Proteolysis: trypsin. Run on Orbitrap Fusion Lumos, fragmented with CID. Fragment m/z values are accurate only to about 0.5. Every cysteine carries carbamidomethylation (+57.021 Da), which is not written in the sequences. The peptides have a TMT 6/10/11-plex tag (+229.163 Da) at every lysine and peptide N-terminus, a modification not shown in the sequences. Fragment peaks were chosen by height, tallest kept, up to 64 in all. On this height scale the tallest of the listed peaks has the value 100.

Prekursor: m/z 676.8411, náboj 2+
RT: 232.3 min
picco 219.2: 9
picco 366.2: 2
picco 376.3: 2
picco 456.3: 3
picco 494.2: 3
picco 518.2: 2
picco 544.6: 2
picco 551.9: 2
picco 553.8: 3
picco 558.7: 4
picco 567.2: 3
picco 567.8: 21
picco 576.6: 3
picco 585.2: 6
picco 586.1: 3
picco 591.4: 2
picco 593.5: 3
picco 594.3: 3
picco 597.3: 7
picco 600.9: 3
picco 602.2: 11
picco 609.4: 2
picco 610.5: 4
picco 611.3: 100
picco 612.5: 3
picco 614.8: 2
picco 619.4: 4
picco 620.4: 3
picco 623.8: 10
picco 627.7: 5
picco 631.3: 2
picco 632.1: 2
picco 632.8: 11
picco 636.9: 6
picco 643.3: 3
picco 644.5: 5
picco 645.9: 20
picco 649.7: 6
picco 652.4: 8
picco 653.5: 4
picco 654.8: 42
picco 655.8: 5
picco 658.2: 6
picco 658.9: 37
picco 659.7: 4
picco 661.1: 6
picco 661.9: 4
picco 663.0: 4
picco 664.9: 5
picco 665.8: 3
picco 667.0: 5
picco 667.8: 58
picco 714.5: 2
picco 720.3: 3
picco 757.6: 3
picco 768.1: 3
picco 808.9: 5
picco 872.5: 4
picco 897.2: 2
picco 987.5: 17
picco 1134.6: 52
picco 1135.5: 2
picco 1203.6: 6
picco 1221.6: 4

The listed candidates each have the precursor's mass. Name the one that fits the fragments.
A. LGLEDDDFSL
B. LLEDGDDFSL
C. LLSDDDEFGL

B = LLEDGDDFSL.

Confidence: 99%
Matched peaks:
219.2,y2
366.2,y3
456.3,b2
667.8,parent-H2O^2
757.6,b5
872.5,b6
897.2,y8
987.5,b7
1134.6,b8
1135.5,b8+i
1203.6,b9-H2O
1221.6,b9